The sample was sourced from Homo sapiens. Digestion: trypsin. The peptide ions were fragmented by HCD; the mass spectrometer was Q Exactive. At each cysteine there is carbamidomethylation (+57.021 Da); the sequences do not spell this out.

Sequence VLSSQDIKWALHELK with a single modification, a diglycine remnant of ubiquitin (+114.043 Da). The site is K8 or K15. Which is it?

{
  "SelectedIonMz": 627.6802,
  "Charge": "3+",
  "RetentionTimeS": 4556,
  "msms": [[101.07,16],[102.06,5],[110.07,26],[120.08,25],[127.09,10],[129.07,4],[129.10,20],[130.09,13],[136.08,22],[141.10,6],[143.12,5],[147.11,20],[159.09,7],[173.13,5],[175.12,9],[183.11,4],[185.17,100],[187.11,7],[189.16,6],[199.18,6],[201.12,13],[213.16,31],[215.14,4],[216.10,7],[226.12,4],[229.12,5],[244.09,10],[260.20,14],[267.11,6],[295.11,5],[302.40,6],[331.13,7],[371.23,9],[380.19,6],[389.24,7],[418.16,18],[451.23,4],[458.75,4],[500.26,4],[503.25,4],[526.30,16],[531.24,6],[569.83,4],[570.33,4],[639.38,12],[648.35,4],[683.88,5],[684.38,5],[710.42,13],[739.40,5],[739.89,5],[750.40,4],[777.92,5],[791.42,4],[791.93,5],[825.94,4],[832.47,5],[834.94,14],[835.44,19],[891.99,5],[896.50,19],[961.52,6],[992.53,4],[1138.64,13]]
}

The site is K8, and the peptide is written VLSSQDIK[GG]WALHELK. Placement on K8 fits y1+ at 147.11, y4+ at 526.30 and y7+ at 896.50; placement on K15 does not.

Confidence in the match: 0.99
Identified fragments: immonium Q at 101.07, immonium E at 102.06, immonium H at 110.07, y1-H2O+ at 129.10, y1-NH3+ at 130.09, y1+ at 147.11, immonium W at 159.09, int(LS-CO) at 173.13, int(LS-H2O) at 183.11, a2+ at 185.17, int(LS) at 201.12, b2+ at 213.16, int(SQ) at 216.10, int(DI) at 229.12, int(QD) at 244.09, y2+ at 260.20, int(HE) at 267.11, int(SQD) at 331.13, y3-H2O+ at 371.23, int(LHE) at 380.19, y3+ at 389.24, int(SSQD) at 418.16, int(ALHE) at 451.23, int(K[GG]WA) at 500.26, y4+ at 526.30, y8++ at 569.83, y8++ isotope at 570.33, y5+ at 639.38, y10++ at 683.88, y10++ isotope at 684.38, y6+ at 710.42, y11-NH3++ at 739.40, y11-NH3++ isotope at 739.89, y12++ at 791.42, y12++ isotope at 791.93, y13-H2O++ at 825.94, y13++ at 834.94, y13++ isotope at 835.44, y7+ at 896.50, y8+ at 1138.64